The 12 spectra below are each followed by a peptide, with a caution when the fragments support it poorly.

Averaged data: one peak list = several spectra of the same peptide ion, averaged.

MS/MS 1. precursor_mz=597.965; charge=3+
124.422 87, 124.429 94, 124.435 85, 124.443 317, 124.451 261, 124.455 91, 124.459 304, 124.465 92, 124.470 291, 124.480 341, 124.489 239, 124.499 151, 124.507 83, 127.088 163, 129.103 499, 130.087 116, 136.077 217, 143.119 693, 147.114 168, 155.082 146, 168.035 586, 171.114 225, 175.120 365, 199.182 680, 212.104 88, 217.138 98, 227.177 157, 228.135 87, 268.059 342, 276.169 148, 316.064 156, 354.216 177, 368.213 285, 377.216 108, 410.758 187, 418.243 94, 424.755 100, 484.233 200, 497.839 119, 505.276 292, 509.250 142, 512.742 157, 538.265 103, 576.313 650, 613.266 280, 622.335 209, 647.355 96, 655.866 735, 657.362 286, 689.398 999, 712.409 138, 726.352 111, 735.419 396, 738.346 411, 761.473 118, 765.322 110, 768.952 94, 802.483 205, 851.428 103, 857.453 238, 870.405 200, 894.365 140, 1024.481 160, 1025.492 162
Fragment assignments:
ion	m/z
y(1)+	175.120
y(2)+	276.169
y(6)+	765.322
y(7)+	894.365
b(7)+	761.473
a(2)+	171.114
Leading candidate: TPLRPPVHEMDNETR, probable, 90%

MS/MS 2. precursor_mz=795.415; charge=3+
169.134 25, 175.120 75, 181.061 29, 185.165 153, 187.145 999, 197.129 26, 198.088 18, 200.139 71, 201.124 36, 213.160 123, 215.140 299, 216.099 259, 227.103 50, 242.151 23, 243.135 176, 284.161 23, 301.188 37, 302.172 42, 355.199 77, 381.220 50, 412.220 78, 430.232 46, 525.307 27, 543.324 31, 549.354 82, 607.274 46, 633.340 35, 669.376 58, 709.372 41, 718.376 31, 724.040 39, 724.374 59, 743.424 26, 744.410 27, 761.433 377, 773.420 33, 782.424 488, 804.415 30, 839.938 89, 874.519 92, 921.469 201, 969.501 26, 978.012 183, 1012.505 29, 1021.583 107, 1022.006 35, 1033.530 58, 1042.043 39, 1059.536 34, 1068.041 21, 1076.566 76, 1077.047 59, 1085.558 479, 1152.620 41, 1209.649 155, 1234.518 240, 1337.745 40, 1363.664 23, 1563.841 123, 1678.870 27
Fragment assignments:
ion	m/z
y(3)++	197.129
y(4)+	549.354
y(6)+	761.433
y(6)++	381.220
y(7)+	874.519
y(8)+	1021.583
y(9)+	1152.620
y(10)+	1209.649
y(11)+	1337.745
y(11)++	669.376
y(13)+	1563.841
y(13)++	782.424
y(14)+	1678.870
y(14)++	839.938
y(15)++	921.469
y(16)++	978.012
y(17)++	1042.043
y(18)++	1085.558
y(18)+++	724.040
b(2)+	215.140
b(3)+	302.172
b(4)+	430.232
b(12)+	1363.664
y(6)-H2O+	743.424
y(6)-NH3+	744.410
y(13)-H2O++	773.420
y(16)-NH3++	969.501
y(17)-NH3++	1033.530
y(18)-NH3++	1077.047
b(3)-H2O+	284.161
b(4)-H2O+	412.220
b(5)-H2O+	525.307
a(2)+	187.145
int(SQ-H2O)	198.088
int(IS)	201.124
int(SQ)	216.099
int(PE)	227.103
int(QL)	242.151
int(PEK)	355.199
y(18)+++ isotope	724.374
Leading candidate: TISQLYDPEKGMFLPDRFVK, secure, 99%

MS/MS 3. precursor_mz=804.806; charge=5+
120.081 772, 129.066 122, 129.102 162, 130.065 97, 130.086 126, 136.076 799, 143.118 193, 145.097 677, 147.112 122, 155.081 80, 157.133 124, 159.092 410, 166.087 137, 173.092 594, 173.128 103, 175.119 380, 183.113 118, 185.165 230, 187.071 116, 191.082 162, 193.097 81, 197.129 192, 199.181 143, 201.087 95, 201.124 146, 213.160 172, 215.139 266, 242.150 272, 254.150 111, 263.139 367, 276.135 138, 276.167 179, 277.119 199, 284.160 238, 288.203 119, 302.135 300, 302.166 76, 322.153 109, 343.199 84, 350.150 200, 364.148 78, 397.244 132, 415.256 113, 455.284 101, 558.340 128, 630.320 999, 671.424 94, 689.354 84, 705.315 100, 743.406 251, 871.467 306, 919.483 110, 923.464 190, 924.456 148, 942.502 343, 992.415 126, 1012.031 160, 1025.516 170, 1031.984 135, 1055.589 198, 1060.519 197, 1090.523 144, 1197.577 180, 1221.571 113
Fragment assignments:
ion	m/z
y(1)+	175.119
y(2)+	288.203
y(6)+	689.354
y(8)+	923.464
y(9)+	1060.519
y(10)+	1197.577
b(2)+	173.092
b(3)+	302.135
b(2)-H2O+	155.081
a(2)+	145.097
Imm-Y	136.076
Imm-W	159.092
y(8)+ isotope	924.456
Leading candidate: TAEIGYWLDESHQGQGIISQALQALIHHYAQSGELR, uncertain, 60%

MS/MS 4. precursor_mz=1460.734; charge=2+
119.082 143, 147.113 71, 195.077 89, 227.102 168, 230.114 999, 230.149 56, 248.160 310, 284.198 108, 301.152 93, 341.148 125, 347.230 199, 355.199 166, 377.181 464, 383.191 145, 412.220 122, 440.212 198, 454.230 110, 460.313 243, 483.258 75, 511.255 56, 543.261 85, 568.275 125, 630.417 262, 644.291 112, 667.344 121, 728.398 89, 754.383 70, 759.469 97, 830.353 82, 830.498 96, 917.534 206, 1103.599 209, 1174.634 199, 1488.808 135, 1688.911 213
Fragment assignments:
ion	m/z
y(1)+	147.113
y(2)+	248.160
y(3)+	347.230
y(4)+	460.313
y(6)+	630.417
y(7)+	759.469
y(8)+	830.498
y(9)+	917.534
y(11)+	1103.599
y(12)+	1174.634
y(15)+	1488.808
y(17)+	1688.911
b(2)+	230.114
b(3)+	377.181
y(2)-H2O+	230.149
b(6)-H2O+	644.291
b(8)-H2O+	830.353
int(PE)	227.102
int(GLL)	284.198
int(GPEG)	341.148
int(PEGV)	383.191
int(PEGVA)	454.230
Leading candidate: TQFMGPEGVAN(deam)VSLSNIAGESAEGLLVTK, secure, 98%

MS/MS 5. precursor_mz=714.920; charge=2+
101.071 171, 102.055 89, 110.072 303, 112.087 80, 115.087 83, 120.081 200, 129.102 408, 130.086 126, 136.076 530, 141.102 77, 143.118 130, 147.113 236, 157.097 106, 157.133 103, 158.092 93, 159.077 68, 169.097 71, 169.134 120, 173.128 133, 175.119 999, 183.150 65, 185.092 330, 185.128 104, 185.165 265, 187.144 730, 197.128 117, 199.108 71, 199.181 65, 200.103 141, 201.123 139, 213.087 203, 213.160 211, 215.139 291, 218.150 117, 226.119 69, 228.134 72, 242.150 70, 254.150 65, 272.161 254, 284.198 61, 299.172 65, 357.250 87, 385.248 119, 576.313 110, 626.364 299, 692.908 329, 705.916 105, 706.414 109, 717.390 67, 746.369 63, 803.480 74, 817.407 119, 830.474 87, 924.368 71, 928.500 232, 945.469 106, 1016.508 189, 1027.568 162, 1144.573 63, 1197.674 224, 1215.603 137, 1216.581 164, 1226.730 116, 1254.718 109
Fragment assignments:
ion	m/z
y(1)+	175.119
y(6)+	626.364
b(2)+	215.139
b(3)+	272.161
b(4)+	385.248
b(7)+	803.480
b(12)+	1254.718
y(1)-NH3+	158.092
y(8)-NH3+	928.500
y(11)-NH3+	1197.674
b(2)-H2O+	197.128
b(3)-H2O+	254.150
b(10)-NH3+	1027.568
a(2)+	187.144
a(4)+	357.250
a(12)+	1226.730
precursor-H2O++	705.916
precursor-NH3++	706.414
int(SP-CO)	157.097
int(SP)	185.092
int(LV-CO)	185.165
int(LV)	213.160
int(IGL)	284.198
Imm-R-NH3	112.087
Imm-Y	136.076
Leading candidate: TIGLVYRPGSPLR, probable, 90%

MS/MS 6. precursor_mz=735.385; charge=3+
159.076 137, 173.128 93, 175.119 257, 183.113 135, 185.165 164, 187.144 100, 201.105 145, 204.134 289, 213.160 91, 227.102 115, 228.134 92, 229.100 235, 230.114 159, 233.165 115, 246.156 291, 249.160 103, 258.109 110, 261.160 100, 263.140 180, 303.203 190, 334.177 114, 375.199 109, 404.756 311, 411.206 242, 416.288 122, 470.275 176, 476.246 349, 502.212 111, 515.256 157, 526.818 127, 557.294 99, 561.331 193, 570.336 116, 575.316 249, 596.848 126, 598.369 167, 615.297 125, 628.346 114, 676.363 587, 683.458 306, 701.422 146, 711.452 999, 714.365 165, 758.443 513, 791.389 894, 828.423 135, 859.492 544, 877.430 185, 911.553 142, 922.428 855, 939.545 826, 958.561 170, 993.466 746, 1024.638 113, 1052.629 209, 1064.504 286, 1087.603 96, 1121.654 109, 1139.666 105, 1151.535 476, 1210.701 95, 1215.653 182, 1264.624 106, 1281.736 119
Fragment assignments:
ion	m/z
y(1)+	175.119
y(2)+	246.156
y(3)+	375.199
y(4)+	476.246
y(5)+	575.316
y(6)+	676.363
y(7)+	791.389
y(8)+	922.428
y(9)+	993.466
y(10)+	1064.504
y(11)+	1151.535
y(12)+	1264.624
y(4)-NH3++	230.114
a(2)+	187.144
Leading candidate: TIRLN(deam)IPMLSAAMDTVTEAR, secure, 98%

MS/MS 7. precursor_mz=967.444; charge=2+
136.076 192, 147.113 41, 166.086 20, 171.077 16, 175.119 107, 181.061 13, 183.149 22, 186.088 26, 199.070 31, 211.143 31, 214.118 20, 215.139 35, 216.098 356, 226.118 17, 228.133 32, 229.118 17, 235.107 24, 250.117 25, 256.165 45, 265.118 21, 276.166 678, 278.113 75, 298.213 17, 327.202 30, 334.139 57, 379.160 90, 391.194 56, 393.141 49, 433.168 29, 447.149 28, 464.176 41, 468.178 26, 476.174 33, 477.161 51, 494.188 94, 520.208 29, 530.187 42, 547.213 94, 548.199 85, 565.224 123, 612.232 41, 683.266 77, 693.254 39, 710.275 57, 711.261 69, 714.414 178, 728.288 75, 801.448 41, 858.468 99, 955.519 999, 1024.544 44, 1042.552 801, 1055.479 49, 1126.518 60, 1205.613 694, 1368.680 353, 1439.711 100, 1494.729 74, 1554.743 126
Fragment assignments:
ion	m/z
y(1)+	175.119
y(2)+	276.166
y(3)+	391.194
y(6)+	714.414
y(7)+	801.448
y(8)+	858.468
y(9)+	955.519
y(10)+	1042.552
y(11)+	1205.613
y(12)+	1368.680
y(13)+	1439.711
y(14)+	1554.743
y(10)-H2O+	1024.544
b(2)-H2O+	199.070
b(4)-H2O+	477.161
b(5)-H2O+	548.199
b(6)-H2O+	711.261
int(PL-CO)	183.149
int(PL)	211.143
int(LD)	229.118
int(AY)	235.107
Imm-Y	136.076
Leading candidate: TN(deam)YDAYYSPGSPLLDTR, secure, 99%

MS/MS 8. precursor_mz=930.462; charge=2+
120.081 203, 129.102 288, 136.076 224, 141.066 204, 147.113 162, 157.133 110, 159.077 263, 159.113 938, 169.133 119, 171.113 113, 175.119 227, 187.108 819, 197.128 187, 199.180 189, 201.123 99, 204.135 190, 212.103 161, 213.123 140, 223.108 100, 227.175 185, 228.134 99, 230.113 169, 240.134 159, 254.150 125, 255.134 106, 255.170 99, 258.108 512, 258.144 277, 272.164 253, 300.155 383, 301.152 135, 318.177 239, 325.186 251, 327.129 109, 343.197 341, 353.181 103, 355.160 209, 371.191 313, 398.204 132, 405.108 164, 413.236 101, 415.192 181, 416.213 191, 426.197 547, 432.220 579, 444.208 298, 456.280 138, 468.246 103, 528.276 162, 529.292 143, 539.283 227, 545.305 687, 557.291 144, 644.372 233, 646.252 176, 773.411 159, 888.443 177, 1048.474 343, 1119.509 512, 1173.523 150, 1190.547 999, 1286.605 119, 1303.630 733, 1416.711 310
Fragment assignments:
ion	m/z
y(1)+	147.113
y(2)+	204.135
y(3)+	318.177
y(4)+	432.220
y(5)+	545.305
y(6)+	644.372
y(7)+	773.411
y(8)+	888.443
y(9)+	1048.474
y(10)+	1119.509
y(11)+	1190.547
y(12)+	1303.630
y(13)+	1416.711
b(2)+	187.108
b(3)+	258.144
b(5)+	444.208
b(6)+	557.291
y(1)-H2O+	129.102
y(3)-NH3+	301.152
y(4)-NH3+	415.192
y(5)-NH3+	528.276
y(11)-NH3+	1173.523
y(12)-NH3+	1286.605
b(3)-H2O+	240.134
b(4)-H2O+	355.160
b(5)-H2O+	426.197
b(6)-H2O+	539.283
a(2)+	159.113
a(5)+	416.213
a(6)+	529.292
int(VA)	171.113
int(II-CO)	199.180
int(II)	227.175
int(LN)	228.134
int(AN(deam)A)	258.108
int(N(deam)AI)	300.155
int(AN(deam)AI)	371.191
int(C(cam)DE)	405.108
int(N(deam)AII)	413.236
Leading candidate: SVAN(deam)AIIAAC(cam)DEVLNNGK, secure, 99%

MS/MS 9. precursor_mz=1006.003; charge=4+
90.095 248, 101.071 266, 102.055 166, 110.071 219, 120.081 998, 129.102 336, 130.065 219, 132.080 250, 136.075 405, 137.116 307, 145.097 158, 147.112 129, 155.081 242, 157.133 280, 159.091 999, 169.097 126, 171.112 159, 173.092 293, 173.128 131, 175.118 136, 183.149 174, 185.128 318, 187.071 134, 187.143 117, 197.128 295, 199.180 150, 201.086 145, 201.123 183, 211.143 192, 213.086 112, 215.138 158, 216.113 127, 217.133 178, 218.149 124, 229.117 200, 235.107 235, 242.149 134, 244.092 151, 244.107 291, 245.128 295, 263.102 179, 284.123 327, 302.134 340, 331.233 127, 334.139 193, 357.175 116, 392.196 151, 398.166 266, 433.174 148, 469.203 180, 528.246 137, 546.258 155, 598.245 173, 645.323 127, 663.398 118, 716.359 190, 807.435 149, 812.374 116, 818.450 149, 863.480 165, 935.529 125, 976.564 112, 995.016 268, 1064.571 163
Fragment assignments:
ion	m/z
y(1)+	147.112
y(2)+	218.149
y(3)+	331.233
y(7)+	807.435
y(8)+	935.529
y(9)+	1064.571
y(18)++	995.016
b(2)+	173.092
b(3)+	302.134
b(4)+	433.174
b(5)+	546.258
b(7)+	716.359
y(1)-H2O+	129.102
y(2)-NH3+	201.123
b(2)-H2O+	155.081
b(3)-H2O+	284.123
b(5)-H2O+	528.246
a(2)+	145.097
int(LA-CO)	157.133
int(LG)	171.112
int(LA)	185.128
int(GE)	187.071
int(TL-CO)	187.143
int(VP)	197.128
int(AE)	201.086
int(TL)	215.138
int(GW-CO)	216.113
int(ML-CO)	217.133
int(ID)	229.117
int(DF-CO)	235.107
int(QL)	242.149
int(EN)	244.092
int(GW)	244.107
int(ML)	245.128
int(DF)	263.102
int(PGEN)	398.166
int(PGENA)	469.203
int(PGENAE)	598.245
Imm-Q	101.071
Imm-E	102.055
Imm-F	120.081
Imm-Y	136.075
Imm-W	159.091
Leading candidate: TAEMLLGEQENVGWIDFVPGENAETLIEKYNAQLAK, probable, 90%

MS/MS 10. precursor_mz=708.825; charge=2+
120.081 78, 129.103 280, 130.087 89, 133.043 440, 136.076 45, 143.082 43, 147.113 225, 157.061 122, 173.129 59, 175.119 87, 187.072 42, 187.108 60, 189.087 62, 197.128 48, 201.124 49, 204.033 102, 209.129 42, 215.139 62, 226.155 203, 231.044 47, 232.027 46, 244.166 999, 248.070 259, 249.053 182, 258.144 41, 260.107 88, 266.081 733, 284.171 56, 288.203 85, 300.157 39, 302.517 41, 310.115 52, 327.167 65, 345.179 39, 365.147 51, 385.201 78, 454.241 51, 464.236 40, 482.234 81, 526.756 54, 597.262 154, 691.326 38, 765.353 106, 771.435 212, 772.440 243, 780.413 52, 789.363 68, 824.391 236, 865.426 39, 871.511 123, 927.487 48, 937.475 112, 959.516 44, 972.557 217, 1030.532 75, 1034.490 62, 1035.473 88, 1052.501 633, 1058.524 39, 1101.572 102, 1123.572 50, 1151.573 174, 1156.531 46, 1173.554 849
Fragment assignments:
ion	m/z
y(2)+	266.081
y(3)+	365.147
b(2)+	189.087
b(4)+	345.179
b(5)+	482.234
b(6)+	597.262
b(8)+	824.391
b(9)+	937.475
b(10)+	1052.501
b(10)++	526.756
b(11)+	1151.573
y(2)-H2O+	248.070
b(4)-H2O+	327.167
b(10)-H2O+	1034.490
b(10)-NH3+	1035.473
a(5)+	454.241
a(11)+	1123.572
int(TVG)	258.144
int(GHD)	310.115
Imm-C(cam)	133.043
Leading candidate: STVGHDLNLDVC(cam)S, secure, 99%

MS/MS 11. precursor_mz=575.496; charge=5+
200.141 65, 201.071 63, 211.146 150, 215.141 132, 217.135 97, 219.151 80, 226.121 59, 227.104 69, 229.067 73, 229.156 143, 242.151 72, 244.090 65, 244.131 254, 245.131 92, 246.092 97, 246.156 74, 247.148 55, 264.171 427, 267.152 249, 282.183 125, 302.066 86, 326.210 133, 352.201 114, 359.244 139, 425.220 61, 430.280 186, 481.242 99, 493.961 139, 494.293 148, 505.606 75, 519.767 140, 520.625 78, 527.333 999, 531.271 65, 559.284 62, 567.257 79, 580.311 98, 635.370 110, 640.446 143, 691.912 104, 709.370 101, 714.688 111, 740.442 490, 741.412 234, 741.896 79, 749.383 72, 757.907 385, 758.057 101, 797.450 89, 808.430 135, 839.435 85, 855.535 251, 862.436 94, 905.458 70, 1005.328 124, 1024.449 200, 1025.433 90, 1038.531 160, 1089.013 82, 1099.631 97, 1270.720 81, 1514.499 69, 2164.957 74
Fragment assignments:
ion	m/z
y(2)+	246.156
y(3)+	359.244
y(4)+	430.280
y(5)+	527.333
y(5)++	264.171
y(14)+++	531.271
b(2)+	215.141
b(3)+	352.201
b(4)+	481.242
b(5)+	580.311
b(7)+	808.430
b(18)++	1089.013
int(PAL)	282.183
Leading candidate: TIHEVLDMTIEEAREFFDAVPALAR, probable, 90%

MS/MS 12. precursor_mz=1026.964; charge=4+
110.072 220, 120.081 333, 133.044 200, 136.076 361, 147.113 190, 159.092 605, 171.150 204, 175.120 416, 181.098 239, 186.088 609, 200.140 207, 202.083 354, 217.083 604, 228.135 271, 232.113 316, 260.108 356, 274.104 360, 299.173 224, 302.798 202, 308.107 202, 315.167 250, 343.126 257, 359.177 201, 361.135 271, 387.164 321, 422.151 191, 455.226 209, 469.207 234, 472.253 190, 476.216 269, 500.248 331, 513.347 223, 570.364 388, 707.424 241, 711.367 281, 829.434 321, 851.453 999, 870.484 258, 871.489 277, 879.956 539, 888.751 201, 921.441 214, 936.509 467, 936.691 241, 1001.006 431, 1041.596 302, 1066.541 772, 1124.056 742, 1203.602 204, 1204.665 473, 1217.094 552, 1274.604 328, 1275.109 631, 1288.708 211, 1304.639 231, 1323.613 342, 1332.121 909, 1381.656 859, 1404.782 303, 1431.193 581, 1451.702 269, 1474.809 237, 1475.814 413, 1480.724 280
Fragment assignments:
ion	m/z
y(1)+	175.120
y(21)++	1275.109
y(22)+++	888.751
b(2)+	217.083
b(3)+	274.104
b(4)+	361.135
y(22)-H2O++	1323.613
b(4)-H2O+	343.126
int(C(cam)VV)	359.177
Imm-H	110.072
Imm-F	120.081
Imm-C(cam)	133.044
Imm-Y	136.076
Imm-W	159.092
Leading candidate: TDGSPTYN(deam)FC(cam)VVVDDWDMEITHVIRGEDHINN(deam)TPR, outside chance, 30%; else TDGSPTYN(deam)FC(cam)VVVDDWDMEITHVIRGEDHIN(deam)NTPR, outside chance, 20%; else TDGSPTYNFC(cam)VVVDDWDMEITHVIRGEDHIN(deam)N(deam)TPR, outside chance, 10%
The doubt is over which residue is modified.

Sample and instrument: The specimen is from Escherichia coli. Dissociation method: HCD.